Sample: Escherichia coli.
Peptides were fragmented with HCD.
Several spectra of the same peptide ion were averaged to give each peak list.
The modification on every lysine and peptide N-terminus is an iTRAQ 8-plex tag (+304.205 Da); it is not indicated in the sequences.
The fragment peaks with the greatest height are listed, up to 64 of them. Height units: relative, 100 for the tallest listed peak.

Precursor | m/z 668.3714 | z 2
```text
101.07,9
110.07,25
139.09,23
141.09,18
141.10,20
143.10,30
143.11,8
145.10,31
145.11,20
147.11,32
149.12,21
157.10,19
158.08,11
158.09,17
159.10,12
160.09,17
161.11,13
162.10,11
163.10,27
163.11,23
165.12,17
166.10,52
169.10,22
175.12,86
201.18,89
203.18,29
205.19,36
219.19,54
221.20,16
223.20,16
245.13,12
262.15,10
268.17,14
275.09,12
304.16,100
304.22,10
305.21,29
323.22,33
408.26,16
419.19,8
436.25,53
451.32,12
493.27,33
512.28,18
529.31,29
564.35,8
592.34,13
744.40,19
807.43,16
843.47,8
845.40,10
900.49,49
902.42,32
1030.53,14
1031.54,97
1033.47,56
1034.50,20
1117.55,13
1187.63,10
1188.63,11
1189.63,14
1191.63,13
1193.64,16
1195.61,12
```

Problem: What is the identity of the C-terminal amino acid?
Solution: It is arginine (R).

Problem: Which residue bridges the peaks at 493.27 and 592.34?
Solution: Between the peaks lies a gap of 99.07, matching valine (V), for which the residue mass is 99.07.

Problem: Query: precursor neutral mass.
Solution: The m/z less the proton mass (1.00728), all multiplied by 2, is 1334.728 Da.

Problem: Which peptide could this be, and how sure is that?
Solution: MGVSQPAVSR [99%]

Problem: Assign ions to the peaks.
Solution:
101.07,immonium Q
158.09,y1-NH3
175.12,y1
245.13,y2-NH3
262.15,y2
268.17,internal PAV
305.21,cleaved tag
408.26,a1
436.25,b1
493.27,b2
512.28,y5-NH3
529.31,y5
564.35,a3
592.34,b3
744.40,y7
807.43,b5
843.47,y8
900.49,y9

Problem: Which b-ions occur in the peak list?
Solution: b1, b2, b3 and b5.

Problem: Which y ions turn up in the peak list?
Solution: y1, y2, y5, y7, y8 and y9.

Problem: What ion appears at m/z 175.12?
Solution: The m/z 175.12 peak is y1, meaning the last residue (R), charge 1+.